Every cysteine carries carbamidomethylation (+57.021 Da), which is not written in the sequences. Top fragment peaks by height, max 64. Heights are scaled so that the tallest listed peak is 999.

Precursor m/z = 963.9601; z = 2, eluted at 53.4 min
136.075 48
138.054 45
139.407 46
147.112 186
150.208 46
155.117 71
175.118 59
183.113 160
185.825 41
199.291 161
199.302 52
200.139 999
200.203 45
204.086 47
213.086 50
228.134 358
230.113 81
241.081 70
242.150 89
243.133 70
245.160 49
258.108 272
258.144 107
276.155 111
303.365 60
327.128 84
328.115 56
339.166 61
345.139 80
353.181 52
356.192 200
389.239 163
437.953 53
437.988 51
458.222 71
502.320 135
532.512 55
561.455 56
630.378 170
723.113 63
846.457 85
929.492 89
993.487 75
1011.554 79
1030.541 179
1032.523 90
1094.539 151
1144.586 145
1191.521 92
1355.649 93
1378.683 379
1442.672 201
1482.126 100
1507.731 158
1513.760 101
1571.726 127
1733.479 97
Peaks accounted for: 200.139: a2; 1378.683: y12-CH4SO; 228.134: b2; 258.108: int QE; 1442.672: y12; 356.192: b3; 147.112: y1; 1030.541: y9-CH4SO; 630.378: y5; 389.239: y3; 1507.731: y13-CH4SO; 1094.539: y9; 1144.586: y10-CH4SO; 502.320: y4; 1571.726: y13; 276.155: y2; 258.144: y2-H2O; 1355.649: y11; 929.492: y8-CH4SO; 242.150: int IQ; 846.457: y7; 327.128: int QES-H2O; 230.113: int QE-CO; 345.139: int QES; 993.487: y8; 458.222: int IQES; 243.133: int LE; 339.166: b3-NH3
ID: NIQESFNTM[Oxidation]SEQLLEK (0.99)
Modifications: oxidation on M9; Molecular formula: C81H131N21O31S; Theoretical neutral mass: 1925.9041 Da; Precursor mass error: +0.8 ppm; Bond coverage: 12 of 15; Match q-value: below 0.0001; Protein: HAMP domain-containing protein (A0A5K4F9F2); Residues: 32-47; Protein's organism: Schistosoma mansoni

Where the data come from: The sample derives from Schistosoma mansoni. Conditions of this sample: material: esophageal fragment of adult worm; time: adult, 45 days after mouse infection. The proteins had been digested by trypsin. Run on Q Exactive HF.